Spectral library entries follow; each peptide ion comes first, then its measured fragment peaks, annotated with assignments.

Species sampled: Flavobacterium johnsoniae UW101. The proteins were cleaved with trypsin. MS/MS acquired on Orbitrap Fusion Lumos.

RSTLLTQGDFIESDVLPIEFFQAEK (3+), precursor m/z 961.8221
1108.5601[1000] (y9); 972.5050[820] (b9); 1119.5719[667] (b10); 1563.7534[420] (b14)
898.4269[366] (y7); 571.3541[324] (b5); 183.1481[272] (internal-LP-CO); 340.1852[262] (internal-PIE)
1232.6560[253] (b11); 331.2078[248]; 622.3164[235] (y5); 800.4576[207] (b7)
1221.6438[195] (y10); 487.2539[173] (internal-PIEF); 769.3860[163] (y6); 475.2494[139] (y4)
1204.6566[134] (a11); 672.3993[130] (b6); 1361.6991[125] (b12); 211.1425[125] (internal-LP)
1011.5035[110] (y8); 178.2091[97]; 458.2239[94] (y4-NH3); 314.0977[90]
762.3806[90] (internal-PIEFFQ); 772.4644[90] (a7); 175.1176[90]; 543.3604[88] (a5)
458.2683[85] (b4); 276.1330[84] (internal-FQ); 634.3167[83] (internal-PIEFF); 347.1911[82] (y3)
345.1027[81]; 1775.8882[79] (b16); 300.1540[78]; 329.1426[77] (internal-QAE)
833.4118[76]; 243.1320[74] (internal-IE); 955.4777[71] (b9-NH3); 606.3247[70]
1101.5540[69] (b10-H2O); 457.2359[66] (y4-H2O); 458.1858[65]; 589.2266[64]
1322.7213[64]; 1747.9462[63]; 900.5160[57]; 453.2686[57] (internal-LPIE)
560.2828[56] (b10²⁺); 555.2840[56] (y9²⁺ isotope); 258.1433[56] (y2-H2O); 327.7007[55] (b6-H2O²⁺)
200.1019[55] (internal-QA); 554.7780[55] (y9²⁺); 402.1613[54] (internal-TQGD); 443.2204[54]
260.1950[53]; 347.1696[52] (internal-FQA); 272.1204[50]; 934.4586[49]
172.7580[48]; 414.2410[46]; 294.9842[45]; 203.1266[44]
P(correct): 0.99